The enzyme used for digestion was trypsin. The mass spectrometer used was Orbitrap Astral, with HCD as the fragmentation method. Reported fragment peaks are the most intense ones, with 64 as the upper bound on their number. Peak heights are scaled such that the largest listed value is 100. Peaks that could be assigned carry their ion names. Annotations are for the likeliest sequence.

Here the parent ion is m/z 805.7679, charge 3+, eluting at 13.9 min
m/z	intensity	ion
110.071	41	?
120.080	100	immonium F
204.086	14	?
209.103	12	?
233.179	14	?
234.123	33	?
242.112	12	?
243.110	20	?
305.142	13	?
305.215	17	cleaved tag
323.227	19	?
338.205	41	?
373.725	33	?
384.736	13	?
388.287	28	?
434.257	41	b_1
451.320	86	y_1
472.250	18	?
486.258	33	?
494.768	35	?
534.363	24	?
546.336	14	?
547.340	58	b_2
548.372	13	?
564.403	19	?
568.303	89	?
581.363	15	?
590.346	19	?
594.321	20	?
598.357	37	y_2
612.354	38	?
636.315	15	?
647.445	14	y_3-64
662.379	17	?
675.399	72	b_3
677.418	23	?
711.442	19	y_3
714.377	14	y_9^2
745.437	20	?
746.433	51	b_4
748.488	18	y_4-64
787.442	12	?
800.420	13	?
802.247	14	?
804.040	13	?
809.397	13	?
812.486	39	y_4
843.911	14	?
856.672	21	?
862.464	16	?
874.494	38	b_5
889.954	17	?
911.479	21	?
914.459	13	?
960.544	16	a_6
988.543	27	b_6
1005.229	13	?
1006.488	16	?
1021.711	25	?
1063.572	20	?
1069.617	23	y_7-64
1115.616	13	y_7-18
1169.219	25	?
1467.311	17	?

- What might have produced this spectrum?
  [+304.2071]-EIQAQNFFSSFTLM[+15.9949]K[+304.2071], probability 99%

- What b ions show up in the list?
  b1, b2, b3, b4, b5 and b6.

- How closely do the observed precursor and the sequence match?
  The mass error is +0.7 ppm, as the calculated m/z is 805.7673.